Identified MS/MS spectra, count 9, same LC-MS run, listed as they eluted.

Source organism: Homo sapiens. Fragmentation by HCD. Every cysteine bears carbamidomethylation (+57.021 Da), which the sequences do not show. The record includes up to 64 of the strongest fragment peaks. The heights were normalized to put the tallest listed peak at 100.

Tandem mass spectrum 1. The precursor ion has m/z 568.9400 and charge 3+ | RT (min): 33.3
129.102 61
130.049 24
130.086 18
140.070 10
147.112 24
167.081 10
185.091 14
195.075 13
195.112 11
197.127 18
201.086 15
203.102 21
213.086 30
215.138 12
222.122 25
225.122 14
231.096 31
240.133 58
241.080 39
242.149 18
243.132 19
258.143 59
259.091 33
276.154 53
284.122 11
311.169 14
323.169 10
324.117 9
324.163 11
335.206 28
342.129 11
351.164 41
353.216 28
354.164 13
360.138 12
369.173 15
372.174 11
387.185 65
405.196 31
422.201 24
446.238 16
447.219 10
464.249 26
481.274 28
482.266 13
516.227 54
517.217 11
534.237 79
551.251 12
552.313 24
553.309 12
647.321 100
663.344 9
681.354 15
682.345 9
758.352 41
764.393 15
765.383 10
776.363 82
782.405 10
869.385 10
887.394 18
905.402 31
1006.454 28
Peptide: EKLQAETEELEEEK, probability 99%
Mass error: -7.0 ppm
Ions assigned: 129.102 is y1-H2O, 130.086 is y1-NH3, 147.112 is y1, 201.086 is AE internal, 203.102 is y3^2, 213.086 is ET-H2O internal, 215.138 is EL-CO internal, 225.122 is EL-H2O internal, 231.096 is ET internal, 240.133 is b2-H2O, 241.080 is EE-H2O internal, 242.149 is LQ internal, 243.132 is EL internal, 258.143 is b2, 259.091 is EE internal, 276.154 is y2, 324.163 is y5^2, 342.129 is ETE-H2O internal, 353.216 is b3-H2O, 354.164 is EEL-H2O internal, 360.138 is ETE internal, 372.174 is EEL internal, 387.185 is y3-H2O, 405.196 is y3, 481.274 is b4-H2O, 516.227 is y4-H2O, 517.217 is y4-NH3, 534.237 is y4, 552.313 is b5-H2O, 647.321 is y5, 681.354 is b6-H2O, 758.352 is y6-H2O, 776.363 is y6, 782.405 is b7-H2O, 887.394 is y7-H2O, 905.402 is y7, 1006.454 is y8

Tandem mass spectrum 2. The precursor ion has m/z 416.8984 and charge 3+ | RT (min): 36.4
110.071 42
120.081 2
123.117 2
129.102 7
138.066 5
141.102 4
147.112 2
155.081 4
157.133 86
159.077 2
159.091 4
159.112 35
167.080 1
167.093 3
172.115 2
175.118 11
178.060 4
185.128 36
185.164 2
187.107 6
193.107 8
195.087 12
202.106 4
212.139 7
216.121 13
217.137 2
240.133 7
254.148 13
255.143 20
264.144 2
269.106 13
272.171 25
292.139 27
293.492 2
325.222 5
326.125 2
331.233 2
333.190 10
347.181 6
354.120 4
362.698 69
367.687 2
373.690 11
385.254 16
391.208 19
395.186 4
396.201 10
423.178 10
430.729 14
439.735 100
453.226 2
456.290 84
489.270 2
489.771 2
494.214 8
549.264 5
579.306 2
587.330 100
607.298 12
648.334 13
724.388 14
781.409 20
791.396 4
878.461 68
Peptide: LASVPGHMALPR, probability 99%
Mass error: -6.0 ppm
Ions assigned: 110.071 is imm(H), 155.081 is PG internal, 157.133 is a2, 159.077 is AS internal, 159.112 is SV-CO internal, 167.093 is GH-CO internal, 175.118 is y1, 185.128 is b2, 187.107 is SV internal, 195.087 is GH internal, 254.148 is b3-H2O, 255.143 is y2-NH3, 269.106 is HM internal, 272.171 is y2, 292.139 is PGH internal, 326.125 is GHM internal, 362.698 is y6^2, 385.254 is y3, 391.208 is y7^2, 423.178 is PGHM internal, 439.735 is y8^2, 453.226 is HMAL internal, 456.290 is y4, 494.214 is PGHMA internal, 587.330 is y5, 607.298 is PGHMAL internal, 724.388 is y6, 781.409 is y7, 878.461 is y8

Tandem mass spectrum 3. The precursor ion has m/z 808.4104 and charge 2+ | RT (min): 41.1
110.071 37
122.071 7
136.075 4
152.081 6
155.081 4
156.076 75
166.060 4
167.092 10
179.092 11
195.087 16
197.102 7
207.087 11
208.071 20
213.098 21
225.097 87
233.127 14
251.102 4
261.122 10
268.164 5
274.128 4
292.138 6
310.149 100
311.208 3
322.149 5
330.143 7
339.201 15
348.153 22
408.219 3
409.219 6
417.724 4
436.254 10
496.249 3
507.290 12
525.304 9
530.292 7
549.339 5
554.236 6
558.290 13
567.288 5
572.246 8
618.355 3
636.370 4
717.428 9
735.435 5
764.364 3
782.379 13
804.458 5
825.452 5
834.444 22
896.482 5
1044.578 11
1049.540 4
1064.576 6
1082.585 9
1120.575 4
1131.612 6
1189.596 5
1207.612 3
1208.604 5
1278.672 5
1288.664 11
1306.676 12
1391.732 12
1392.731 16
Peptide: SHPYSPLPGLASVPGH, probability 99%
Mass error: -5.7 ppm
Ions assigned: 110.071 is imm(H), 136.075 is imm(Y), 155.081 is PG internal, 156.076 is y1, 195.087 is y2-H2O, 197.102 is a2, 207.087 is b2-H2O, 213.098 is y2, 225.097 is b2, 233.127 is PY-CO internal, 251.102 is YS internal, 261.122 is PY internal, 268.164 is LPG internal, 292.138 is y3-H2O, 310.149 is y3, 322.149 is b3, 330.143 is PYS-H2O internal, 339.201 is PGLA internal, 348.153 is PYS internal, 409.219 is y4, 417.724 is y9^2, 496.249 is y5, 525.304 is PGLASV internal, 549.339 is PLPGLA internal, 554.236 is b5-H2O, 558.290 is PYSPL internal, 567.288 is y6, 572.246 is b5, 764.364 is b7-H2O, 782.379 is b7, 834.444 is y9, 1044.578 is y11, 1049.540 is b10, 1120.575 is b11, 1131.612 is y12, 1189.596 is b12-H2O, 1207.612 is b12, 1278.672 is a13, 1288.664 is b13-H2O, 1306.676 is b13, 1391.732 is y14, 1392.731 is y14 iso1

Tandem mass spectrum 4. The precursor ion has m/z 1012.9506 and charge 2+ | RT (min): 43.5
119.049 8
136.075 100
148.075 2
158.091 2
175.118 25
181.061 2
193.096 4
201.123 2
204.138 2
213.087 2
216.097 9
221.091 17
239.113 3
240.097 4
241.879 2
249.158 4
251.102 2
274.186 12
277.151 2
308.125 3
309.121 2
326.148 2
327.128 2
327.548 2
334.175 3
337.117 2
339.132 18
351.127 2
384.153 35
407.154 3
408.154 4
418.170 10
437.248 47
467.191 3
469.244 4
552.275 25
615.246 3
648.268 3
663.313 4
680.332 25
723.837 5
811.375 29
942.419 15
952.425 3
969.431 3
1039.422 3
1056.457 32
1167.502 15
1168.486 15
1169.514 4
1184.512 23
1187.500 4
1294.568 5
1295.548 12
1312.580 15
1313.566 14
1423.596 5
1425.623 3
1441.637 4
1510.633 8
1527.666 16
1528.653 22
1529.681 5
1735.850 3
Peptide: YGYLSQQQNMMQDYVR selected as M+1, probability 90%
Ions assigned: 136.075 is imm(Y), 158.091 is y1-NH3, 175.118 is y1, 193.096 is a2, 201.123 is LS internal, 216.097 is SQ internal, 221.091 is b2, 249.158 is YL-CO internal, 274.186 is y2, 277.151 is YL internal, 334.175 is GYL internal, 384.153 is b3, 407.154 is QDY internal, 437.248 is y3, 552.275 is y4, 663.313 is y5-NH3, 680.332 is y5, 811.375 is y6, 942.419 is y7, 1039.422 is y8-NH3, 1056.457 is y8, 1184.512 is y9, 1294.568 is y10-H2O, 1295.548 is y10-NH3, 1312.580 is y10, 1423.596 is y11-NH3, 1510.633 is y12-NH3, 1527.666 is y12

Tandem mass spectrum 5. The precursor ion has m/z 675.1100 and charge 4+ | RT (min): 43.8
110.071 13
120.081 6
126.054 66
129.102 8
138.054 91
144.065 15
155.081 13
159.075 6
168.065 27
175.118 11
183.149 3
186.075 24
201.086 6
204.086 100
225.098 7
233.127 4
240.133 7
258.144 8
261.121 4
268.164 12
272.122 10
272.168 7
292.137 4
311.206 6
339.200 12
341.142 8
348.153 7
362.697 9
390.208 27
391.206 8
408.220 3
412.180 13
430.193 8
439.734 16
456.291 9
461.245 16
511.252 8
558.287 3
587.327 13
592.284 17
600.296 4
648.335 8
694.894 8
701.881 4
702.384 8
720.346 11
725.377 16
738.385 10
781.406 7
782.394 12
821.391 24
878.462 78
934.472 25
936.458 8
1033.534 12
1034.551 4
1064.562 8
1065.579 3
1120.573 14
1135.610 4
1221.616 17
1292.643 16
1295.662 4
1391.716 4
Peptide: PYPRSHPYSPLPGLASVPGHMALPR, probability 90%
Mass error: +3.7 ppm
Ions assigned: 110.071 is imm(H), 175.118 is y1, 233.127 is a2, 240.133 is ASV-H2O internal, 258.144 is ASV internal, 261.121 is b2, 268.164 is LPG internal, 272.168 is y2, 292.137 is PGH internal, 339.200 is PGLA internal, 348.153 is PYS internal, 362.697 is y6^2, 391.206 is y7^2, 439.734 is y8^2, 456.291 is y4, 558.287 is PYSPL internal, 587.327 is y5, 648.335 is b11^2, 701.881 is y14^2, 720.346 is b6-H2O, 725.377 is b13^2, 781.406 is y7, 878.462 is y8, 1064.562 is y10, 1135.610 is y11, 1295.662 is b11

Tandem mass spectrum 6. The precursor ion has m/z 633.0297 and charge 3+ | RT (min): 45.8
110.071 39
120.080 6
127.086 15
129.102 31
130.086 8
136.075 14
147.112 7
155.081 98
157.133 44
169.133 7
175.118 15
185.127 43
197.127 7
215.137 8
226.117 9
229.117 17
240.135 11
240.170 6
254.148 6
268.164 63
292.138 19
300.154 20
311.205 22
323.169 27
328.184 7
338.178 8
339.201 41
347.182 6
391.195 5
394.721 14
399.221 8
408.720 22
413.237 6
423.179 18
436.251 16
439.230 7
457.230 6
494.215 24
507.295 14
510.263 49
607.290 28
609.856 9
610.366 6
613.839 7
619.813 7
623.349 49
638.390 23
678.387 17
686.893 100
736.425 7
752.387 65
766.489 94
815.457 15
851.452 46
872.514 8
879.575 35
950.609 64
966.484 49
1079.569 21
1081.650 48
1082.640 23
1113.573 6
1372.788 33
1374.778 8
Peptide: PGLASVPGHMALPRPGVIK, probability 99%
Mass error: -5.0 ppm
Ions assigned: 110.071 is imm(H), 127.086 is a2, 129.102 is y1-H2O, 130.086 is y1-NH3, 147.112 is y1, 155.081 is b2, 157.133 is LA-CO internal, 169.133 is VP-CO internal, 185.127 is LA internal, 197.127 is VP internal, 240.170 is a3, 254.148 is VPG internal, 268.164 is b3, 292.138 is PGH internal, 311.205 is a4, 339.201 is b4, 408.720 is b9^2, 423.179 is PGHM internal, 494.215 is PGHMA internal, 507.295 is b6-H2O, 609.856 is y11^2, 678.387 is y13-NH3^2, 686.893 is y13^2, 736.425 is y14^2, 766.489 is y7, 815.457 is y16^2, 879.575 is y8, 950.609 is y9, 1081.650 is y10, 1113.573 is b12-H2O, 1372.788 is y13

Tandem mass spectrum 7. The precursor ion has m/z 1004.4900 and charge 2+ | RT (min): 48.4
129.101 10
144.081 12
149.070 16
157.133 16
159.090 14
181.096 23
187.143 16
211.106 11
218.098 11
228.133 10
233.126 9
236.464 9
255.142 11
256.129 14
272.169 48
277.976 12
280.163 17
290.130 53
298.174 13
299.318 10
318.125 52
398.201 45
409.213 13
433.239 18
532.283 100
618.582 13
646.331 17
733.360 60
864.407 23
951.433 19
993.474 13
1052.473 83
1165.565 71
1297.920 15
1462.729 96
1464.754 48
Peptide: WMVQPTVITSMSNPYPR selected as M+1, probability 90%
Ions assigned: 159.090 is imm(W), 228.133 is VQ internal, 255.142 is y2-NH3, 272.169 is y2, 280.163 is PTV-H2O internal, 290.130 is a2, 298.174 is PTV internal, 318.125 is b2, 532.283 is y4, 646.331 is y5, 733.360 is y6, 864.407 is y7, 951.433 is y8, 1052.473 is y9, 1165.565 is y10, 1462.729 is y13

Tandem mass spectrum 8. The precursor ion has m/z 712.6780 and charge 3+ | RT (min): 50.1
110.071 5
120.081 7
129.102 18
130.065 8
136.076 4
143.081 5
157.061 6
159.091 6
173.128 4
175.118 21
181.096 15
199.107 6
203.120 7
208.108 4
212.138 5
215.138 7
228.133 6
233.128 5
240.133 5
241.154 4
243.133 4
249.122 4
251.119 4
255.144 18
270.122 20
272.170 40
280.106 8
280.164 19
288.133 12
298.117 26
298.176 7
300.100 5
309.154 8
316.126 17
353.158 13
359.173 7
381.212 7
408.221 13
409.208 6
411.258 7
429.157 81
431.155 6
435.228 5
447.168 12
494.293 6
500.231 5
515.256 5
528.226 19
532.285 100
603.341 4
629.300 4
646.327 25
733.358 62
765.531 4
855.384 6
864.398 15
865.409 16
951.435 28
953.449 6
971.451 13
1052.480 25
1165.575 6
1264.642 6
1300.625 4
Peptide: Q[Deamidated]WMVQPTVITSMSNPYPR, probability 99%
Mass error: -2.7 ppm
Ions assigned: 136.076 is imm(Y), 159.091 is imm(W), 175.118 is y1, 181.096 is PT-H2O internal, 199.107 is PT internal, 215.138 is IT internal, 228.133 is VQ internal, 255.144 is y2-NH3, 272.170 is y2, 280.164 is PTV-H2O internal, 288.133 is a2, 298.117 is b2-H2O, 298.176 is PTV internal, 316.126 is b2, 359.173 is MVQ internal, 411.258 is PTVI internal, 429.157 is b3-H2O, 435.228 is y3, 447.168 is b3, 515.256 is y4-NH3, 528.226 is b4-H2O, 532.285 is y4, 629.300 is y5-NH3, 646.327 is y5, 733.358 is y6, 864.398 is y7, 865.409 is y7 iso1, 951.435 is y8, 953.449 is b8-H2O, 971.451 is b8, 1052.480 is y9, 1165.575 is y10, 1264.642 is y11

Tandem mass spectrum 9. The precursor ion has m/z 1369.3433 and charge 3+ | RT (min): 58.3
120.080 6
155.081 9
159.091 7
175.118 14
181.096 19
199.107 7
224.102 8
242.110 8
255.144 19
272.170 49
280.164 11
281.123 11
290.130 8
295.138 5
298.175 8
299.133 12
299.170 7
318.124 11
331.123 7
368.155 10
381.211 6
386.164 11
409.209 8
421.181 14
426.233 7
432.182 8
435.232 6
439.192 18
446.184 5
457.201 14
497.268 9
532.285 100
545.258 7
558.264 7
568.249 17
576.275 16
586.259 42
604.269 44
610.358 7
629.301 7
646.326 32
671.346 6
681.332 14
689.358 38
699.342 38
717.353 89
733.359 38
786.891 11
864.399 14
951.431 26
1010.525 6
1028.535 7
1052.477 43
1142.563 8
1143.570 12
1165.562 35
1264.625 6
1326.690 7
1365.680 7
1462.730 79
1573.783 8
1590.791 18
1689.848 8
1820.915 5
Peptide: PGSGSAFIPTINAITTSQDLQWMVQPTVITSMSNPYPR, probability 99%
Mass error: -5.1 ppm
Ions assigned: 120.080 is imm(F), 155.081 is b2, 159.091 is imm(W), 175.118 is y1, 181.096 is PT-H2O internal, 199.107 is PT internal, 224.102 is b3-H2O, 242.110 is b3, 255.144 is y2-NH3, 272.170 is y2, 280.164 is PTV-H2O internal, 281.123 is b4-H2O, 290.130 is WM-CO internal, 298.175 is PTV internal, 299.133 is b4, 299.170 is INA internal, 318.124 is WM internal, 331.123 is SQD internal, 368.155 is b5-H2O, 386.164 is b5, 426.233 is PTIN internal, 435.232 is y3, 439.192 is b6-H2O, 446.184 is QWM internal, 457.201 is b6, 497.268 is PTINA internal, 532.285 is y4, 576.275 is a7, 586.259 is b7-H2O, 604.269 is b7, 629.301 is y5-NH3, 646.326 is y5, 689.358 is a8, 699.342 is b8-H2O, 717.353 is b8, 733.359 is y6, 786.891 is y14-H2O^2, 864.399 is y7, 951.431 is y8, 1010.525 is b11-H2O, 1028.535 is b11, 1052.477 is y9, 1165.562 is y10, 1264.625 is y11, 1326.690 is b14, 1365.680 is y12, 1462.730 is y13, 1590.791 is y14, 1689.848 is y15